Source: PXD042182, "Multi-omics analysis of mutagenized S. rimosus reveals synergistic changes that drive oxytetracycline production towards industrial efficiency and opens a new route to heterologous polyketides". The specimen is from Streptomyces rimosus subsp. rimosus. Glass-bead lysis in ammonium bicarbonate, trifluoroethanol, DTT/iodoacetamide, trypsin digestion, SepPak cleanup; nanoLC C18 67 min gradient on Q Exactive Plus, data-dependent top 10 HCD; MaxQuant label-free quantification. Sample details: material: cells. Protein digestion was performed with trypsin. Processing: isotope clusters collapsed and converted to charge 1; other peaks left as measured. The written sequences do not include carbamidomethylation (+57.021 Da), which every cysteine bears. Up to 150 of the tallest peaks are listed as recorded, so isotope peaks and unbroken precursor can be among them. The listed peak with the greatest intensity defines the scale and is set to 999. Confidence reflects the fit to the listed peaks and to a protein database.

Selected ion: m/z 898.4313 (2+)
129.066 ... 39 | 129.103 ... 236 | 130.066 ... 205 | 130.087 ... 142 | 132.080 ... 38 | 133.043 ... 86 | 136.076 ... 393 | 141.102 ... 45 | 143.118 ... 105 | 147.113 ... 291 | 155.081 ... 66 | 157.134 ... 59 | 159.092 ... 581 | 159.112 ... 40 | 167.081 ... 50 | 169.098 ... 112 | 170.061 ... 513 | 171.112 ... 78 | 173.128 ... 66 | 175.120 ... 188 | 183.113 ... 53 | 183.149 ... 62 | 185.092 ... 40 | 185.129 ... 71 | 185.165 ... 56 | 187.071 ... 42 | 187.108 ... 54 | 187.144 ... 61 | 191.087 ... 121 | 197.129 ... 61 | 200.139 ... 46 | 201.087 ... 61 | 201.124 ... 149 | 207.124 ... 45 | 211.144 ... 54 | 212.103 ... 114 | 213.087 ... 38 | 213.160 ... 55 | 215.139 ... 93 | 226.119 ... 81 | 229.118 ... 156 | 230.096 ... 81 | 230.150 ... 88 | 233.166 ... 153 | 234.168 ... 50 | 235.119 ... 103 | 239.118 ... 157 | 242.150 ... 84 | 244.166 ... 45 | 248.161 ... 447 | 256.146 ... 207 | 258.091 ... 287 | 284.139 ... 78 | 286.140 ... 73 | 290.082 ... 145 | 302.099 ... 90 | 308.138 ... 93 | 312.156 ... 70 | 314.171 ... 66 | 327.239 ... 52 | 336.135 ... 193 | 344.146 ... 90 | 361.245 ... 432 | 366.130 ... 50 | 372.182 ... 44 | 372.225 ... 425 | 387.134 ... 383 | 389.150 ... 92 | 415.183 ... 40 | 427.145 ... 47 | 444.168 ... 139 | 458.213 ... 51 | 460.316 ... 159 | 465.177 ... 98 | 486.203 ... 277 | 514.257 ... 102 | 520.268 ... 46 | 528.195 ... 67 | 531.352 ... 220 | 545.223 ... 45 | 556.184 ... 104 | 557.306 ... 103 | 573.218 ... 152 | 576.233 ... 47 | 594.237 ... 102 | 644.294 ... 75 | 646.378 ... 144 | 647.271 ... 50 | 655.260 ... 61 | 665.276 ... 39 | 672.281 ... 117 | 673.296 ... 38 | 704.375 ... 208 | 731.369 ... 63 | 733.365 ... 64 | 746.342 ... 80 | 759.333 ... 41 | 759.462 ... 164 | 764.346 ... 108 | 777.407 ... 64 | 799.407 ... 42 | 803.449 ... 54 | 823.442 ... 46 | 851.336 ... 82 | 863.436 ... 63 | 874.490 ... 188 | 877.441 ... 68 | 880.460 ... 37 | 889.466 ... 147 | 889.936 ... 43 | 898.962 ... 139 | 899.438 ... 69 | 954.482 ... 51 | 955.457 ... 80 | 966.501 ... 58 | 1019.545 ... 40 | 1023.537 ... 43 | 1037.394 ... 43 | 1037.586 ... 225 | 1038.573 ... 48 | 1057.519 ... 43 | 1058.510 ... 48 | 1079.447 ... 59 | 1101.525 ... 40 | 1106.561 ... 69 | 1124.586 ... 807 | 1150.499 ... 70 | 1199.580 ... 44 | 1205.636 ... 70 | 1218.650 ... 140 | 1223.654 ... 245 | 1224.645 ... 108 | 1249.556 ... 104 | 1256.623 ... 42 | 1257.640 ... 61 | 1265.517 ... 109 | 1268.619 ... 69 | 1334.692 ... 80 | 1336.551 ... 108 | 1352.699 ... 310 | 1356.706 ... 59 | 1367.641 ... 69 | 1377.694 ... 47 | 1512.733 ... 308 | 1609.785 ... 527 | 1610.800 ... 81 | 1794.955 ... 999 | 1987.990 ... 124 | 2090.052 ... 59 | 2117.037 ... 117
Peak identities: 129.103 is y1-18, 130.087 is y1-17, 133.043 is imm(C(cam)), 136.076 is imm(Y), 143.118 is internal AV-28, 147.113 is y1, 159.092 is imm(W), 159.112 is internal VS-28, 169.098 is internal VS-18, 171.112 is internal AV, 185.165 is internal VL-28, 187.071 is internal DA, 187.108 is internal VS, 187.144 is internal LT-28, 197.129 is internal LT-18, 201.124 is internal EV-28, 213.160 is internal VL, 215.139 is internal LT, 229.118 is internal EV, 230.096 is internal PC-28, 230.150 is y2-18, 248.161 is y2, 256.146 is a2, 258.091 is internal PC, 284.139 is b2, 286.140 is internal DAV, 290.082 is internal CE, 344.146 is internal DLD, 361.245 is y3, 366.130 is internal SYD, 387.134 is internal PCE, 389.150 is internal CEV, 415.183 is internal DLDA, 444.168 is b3, 460.316 is y4, 486.203 is internal PCEV, 531.352 is y5, 573.218 is b4, 646.378 is y6, 672.281 is b5, 759.462 is y7, 874.490 is y8, 1019.545 is y9-18, 1124.586 is y10, 1150.499 is b9, 1205.636 is y11-18, 1223.654 is y11, 1265.517 is b10, 1334.692 is y12-18, 1336.551 is b11, 1352.699 is y12, 1512.733 is y13, 1609.785 is y14, 1610.800 is y14 isotope
Putative IDs: {"WPCEVSYDLDAVLTK": "99%"}
PTMs: only the fixed ones
Formula: C81H122N18O26S
Share of listed intensity explained: 52%
Source protein: Aspartate carbamoyltransferase (pyrB, A0ABY3ZA94)
Protein positions: 205-219
Organism: Streptomyces rimosus
Order not fixed by the main ion series: S6-Y7